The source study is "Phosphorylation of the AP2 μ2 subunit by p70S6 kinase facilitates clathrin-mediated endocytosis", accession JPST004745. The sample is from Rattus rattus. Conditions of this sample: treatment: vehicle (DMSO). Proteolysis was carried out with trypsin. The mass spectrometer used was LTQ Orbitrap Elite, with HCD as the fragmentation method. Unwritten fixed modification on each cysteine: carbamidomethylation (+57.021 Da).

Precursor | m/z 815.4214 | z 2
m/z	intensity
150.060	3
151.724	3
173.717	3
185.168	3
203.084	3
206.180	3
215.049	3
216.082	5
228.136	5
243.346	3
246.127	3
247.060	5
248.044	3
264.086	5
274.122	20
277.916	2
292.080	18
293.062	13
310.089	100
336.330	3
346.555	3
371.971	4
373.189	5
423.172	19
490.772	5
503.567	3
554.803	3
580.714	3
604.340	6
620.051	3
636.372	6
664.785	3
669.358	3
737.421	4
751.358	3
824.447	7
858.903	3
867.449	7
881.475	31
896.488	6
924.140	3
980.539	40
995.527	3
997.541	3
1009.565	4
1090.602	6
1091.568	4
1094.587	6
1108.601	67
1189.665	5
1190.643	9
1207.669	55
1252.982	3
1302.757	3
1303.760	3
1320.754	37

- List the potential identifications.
    IPTPLNTSGVQVICM (98%)

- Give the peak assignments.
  {"150.060": "y1", "228.136": "LN internal", "246.127": "IC-CO internal", "274.122": "IC internal", "292.080": "y2-H2O", "310.089": "y2", "373.189": "VIC internal", "423.172": "y3", "636.372": "b6", "737.421": "b7", "824.447": "b8", "881.475": "b9", "980.539": "b10", "1091.568": "b11-NH3", "1108.601": "b11", "1189.665": "b12-H2O", "1190.643": "b12-NH3", "1207.669": "b12", "1320.754": "b13"}

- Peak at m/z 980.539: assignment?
  The ion b10 accounts for m/z 980.539: the first 10 residues (IPTPLNTSGV), charge 1+.

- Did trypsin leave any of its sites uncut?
  Zero.

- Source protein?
  AP-2 complex subunit mu (Ap2m1, P84092, Rattus norvegicus), residues 324 to 338.